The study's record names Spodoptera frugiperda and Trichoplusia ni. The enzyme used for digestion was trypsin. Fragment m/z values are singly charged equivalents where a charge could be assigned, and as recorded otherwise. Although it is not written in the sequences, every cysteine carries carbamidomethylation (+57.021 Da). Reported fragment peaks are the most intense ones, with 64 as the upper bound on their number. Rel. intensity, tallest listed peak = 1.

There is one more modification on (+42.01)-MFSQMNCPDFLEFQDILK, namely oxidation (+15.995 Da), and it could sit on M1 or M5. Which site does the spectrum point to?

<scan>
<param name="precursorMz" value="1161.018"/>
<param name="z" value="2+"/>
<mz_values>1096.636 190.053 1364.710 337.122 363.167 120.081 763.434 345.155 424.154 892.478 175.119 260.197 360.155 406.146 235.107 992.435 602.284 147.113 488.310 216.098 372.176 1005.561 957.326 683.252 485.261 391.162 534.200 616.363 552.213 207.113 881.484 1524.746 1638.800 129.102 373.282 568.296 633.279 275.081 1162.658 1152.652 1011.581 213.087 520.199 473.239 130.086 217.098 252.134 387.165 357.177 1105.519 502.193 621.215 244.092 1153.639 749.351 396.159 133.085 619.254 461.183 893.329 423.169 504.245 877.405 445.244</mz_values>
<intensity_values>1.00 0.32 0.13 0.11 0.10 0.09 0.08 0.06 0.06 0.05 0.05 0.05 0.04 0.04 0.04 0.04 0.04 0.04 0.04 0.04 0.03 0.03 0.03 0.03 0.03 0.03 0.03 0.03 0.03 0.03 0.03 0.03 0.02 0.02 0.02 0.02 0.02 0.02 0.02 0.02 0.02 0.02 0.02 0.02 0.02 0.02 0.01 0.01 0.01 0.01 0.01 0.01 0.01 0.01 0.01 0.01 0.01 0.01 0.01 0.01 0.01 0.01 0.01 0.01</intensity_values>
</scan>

b1 at 190.053, b2 at 337.122 and b3 at 424.154 can be matched with the modification on M1, but not with it on M5. (+42.01)-M(+15.99)FSQMNCPDFLEFQDILK, with M1 as the site.

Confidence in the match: 0.99
Labelled peaks:
| m/z | ion |
|---|---|
| 190.053 | b1 |
| 1364.710 | y11 |
| 337.122 | b2 |
| 363.167 | int. FSQ |
| 120.081 | immonium F |
| 763.434 | y6 |
| 345.155 | int. FSQ-H2O |
| 424.154 | b3 |
| 892.478 | y7 |
| 260.197 | y2 |
| 360.155 | b3-CH4SO |
| 406.146 | b3-H2O |
| 235.107 | int. FS |
| 602.284 | int. PDFLE |
| 147.113 | y1 |
| 488.310 | y4 |
| 216.098 | int. SQ |
| 1005.561 | y8 |
| 957.326 | b7 |
| 683.252 | b5 |
| 391.162 | int. FQD |
| 534.200 | b4-H2O |
| 616.363 | y5 |
| 552.213 | b4 |
| 207.113 | int. FS-CO |
| 1524.746 | y12 |
| 129.102 | y1-H2O |
| 373.282 | y3 |
| 275.081 | int. NC |
| 213.087 | int. PD |
| 473.239 | int. PDFL |
| 130.086 | y1-NH3 |
| 217.098 | int. FS-H2O |
| 357.177 | int. QDI |
| 244.092 | int. QD |
| 749.351 | int. PDFLEF |
| 396.159 | a3 |
| 619.254 | b5-CH4SO |
| 461.183 | int. SQMN |
| 893.329 | b7-CH4SO |
| 504.245 | int. FQDI |